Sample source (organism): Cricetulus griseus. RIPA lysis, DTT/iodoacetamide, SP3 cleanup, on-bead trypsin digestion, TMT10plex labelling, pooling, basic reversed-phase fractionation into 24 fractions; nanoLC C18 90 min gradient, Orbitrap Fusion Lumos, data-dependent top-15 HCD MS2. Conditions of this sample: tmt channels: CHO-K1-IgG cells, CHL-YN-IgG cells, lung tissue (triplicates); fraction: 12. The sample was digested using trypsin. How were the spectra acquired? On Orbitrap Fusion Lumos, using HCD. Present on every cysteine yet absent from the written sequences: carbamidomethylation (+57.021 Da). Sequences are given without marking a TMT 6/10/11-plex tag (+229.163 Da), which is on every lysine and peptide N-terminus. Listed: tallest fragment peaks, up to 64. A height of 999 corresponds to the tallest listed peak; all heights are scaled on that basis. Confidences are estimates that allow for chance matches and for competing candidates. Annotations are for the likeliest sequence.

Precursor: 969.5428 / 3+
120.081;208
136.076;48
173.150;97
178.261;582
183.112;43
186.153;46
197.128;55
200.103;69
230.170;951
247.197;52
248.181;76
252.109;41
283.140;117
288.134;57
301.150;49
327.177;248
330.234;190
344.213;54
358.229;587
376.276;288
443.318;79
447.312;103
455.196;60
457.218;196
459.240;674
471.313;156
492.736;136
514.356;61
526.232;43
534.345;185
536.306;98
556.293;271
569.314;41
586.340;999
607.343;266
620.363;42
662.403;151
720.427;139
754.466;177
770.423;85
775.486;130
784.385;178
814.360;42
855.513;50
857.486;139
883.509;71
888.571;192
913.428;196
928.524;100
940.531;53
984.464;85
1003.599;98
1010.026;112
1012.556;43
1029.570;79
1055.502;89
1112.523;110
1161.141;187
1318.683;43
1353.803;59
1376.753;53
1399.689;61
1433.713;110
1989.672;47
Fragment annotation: 376.276 y1 | 447.312 y2 | 534.345 y3 | 662.403 y4 | 775.486 y5 | 888.571 y6 | 1003.599 y7 | 754.466 y9++ | 1012.556 y14++ | 1161.141 y17++ | 358.229 b1 | 471.313 b2 | 586.340 b3 | 770.423 b5 | 883.509 b6 | 940.531 b7 | 1399.689 b11 | 1010.026 b14++ | 569.314 b3-NH3 | 330.234 a1 | 443.318 a2 | 855.513 a6 | 620.363 int DFK | 120.081 imm(F) | 230.170 cleaved tag
Top hit: QIDPSLGSQEDFKDLLQSAK (confidence 99%)
Modifications: only the fixed ones; Elemental formula: C120[13C]12H215N28[15N]3O41; Theoretical neutral mass: 2905.6005 Da; Mass error: +2.1 ppm; Explained intensity: 52%; Cleavages seen: 14 of 19; Precursor neutral mass: 2905.607 Da; Stretches of unproven order: P4-S5, S8-D11, F12-K13